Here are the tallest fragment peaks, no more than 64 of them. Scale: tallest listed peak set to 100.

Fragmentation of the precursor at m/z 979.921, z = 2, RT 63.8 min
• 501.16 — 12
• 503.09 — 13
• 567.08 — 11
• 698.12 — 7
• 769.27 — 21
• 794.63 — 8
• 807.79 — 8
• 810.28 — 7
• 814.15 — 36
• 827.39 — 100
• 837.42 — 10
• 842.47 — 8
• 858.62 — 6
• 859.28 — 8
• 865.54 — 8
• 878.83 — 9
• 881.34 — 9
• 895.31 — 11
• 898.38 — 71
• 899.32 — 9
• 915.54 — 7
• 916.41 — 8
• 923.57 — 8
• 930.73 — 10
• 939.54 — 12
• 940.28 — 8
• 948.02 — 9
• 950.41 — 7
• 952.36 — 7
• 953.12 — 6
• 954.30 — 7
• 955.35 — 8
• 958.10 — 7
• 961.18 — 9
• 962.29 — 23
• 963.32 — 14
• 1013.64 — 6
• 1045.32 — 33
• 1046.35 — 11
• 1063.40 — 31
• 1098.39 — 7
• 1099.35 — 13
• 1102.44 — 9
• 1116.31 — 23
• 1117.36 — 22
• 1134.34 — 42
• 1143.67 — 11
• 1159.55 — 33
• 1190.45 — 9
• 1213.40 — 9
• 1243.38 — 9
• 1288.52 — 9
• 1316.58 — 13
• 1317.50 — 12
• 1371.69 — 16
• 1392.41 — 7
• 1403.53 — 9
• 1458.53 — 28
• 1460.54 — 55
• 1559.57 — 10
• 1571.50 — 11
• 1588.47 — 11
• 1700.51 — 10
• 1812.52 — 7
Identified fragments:
- 567.08: y4
- 698.12: y5
- 769.27: y6
- 1098.39: y9
- 1213.40: y10
- 1371.69: y12
- 1588.47: y14
- 794.63: y14^2+
- 859.28: y15^2+
- 915.54: y16^2+
- 1190.45: b11
- 1392.41: b13
- 1812.52: b16
- 1571.50: y14-17
- 958.10: b9-18
- 1243.38: b12-18
Likeliest peptide: ELQGC(cam)GTDDDVAMC(cam)FIK
Confidence in the match: 0.90
Theoretical neutral mass: 1957.8220 Da
Backbone bonds with an ion: 10 of 16
Stretches of unproven order: G4-C5, G6-T7, D9-V11, C14-I16

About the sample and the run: Enzymatic digestion was performed using trypsin. The technique used to fragment the peptides was CID. Fragment tolerance: 0.5 m/z.